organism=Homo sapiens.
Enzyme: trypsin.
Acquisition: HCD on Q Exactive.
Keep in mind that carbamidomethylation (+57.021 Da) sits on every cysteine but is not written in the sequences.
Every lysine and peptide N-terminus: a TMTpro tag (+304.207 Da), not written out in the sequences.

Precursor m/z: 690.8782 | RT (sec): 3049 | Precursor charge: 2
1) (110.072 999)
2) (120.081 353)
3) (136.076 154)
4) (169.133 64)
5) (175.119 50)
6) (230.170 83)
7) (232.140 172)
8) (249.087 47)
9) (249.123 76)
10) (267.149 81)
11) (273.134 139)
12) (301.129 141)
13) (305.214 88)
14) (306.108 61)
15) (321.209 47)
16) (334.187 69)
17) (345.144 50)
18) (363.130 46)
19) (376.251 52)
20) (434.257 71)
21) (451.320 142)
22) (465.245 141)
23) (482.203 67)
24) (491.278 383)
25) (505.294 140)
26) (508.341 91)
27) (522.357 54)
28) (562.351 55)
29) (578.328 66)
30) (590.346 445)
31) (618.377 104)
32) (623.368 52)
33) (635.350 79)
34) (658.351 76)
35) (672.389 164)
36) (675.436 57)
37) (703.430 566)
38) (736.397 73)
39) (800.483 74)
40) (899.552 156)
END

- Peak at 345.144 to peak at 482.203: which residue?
  A gap of 137.059 fits histidine (H), residue mass 137.059.

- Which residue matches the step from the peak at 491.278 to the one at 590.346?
  The spacing comes out at 99.068. That corresponds to valine (V), residue mass 99.068.

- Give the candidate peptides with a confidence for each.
  ADVIPVHYY, 99%

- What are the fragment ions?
  y2 (345.144), y3 (482.203), b1 (376.251), b2 (491.278), b3 (590.346), b4 (703.430), b5 (800.483), b6 (899.552), a3 (562.351), a4 (675.436), int HY-CO (273.134), int HY (301.129), int PVH (334.187), H immonium (110.072), Y immonium (136.076), whole tag (305.214)

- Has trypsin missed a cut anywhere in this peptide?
  It has none.

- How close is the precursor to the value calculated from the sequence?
  A theoretical m/z of 690.8778 puts the error at +0.6 ppm.

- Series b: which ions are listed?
  b1, b2, b3, b4, b5 and b6.

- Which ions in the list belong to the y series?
  y2 and y3.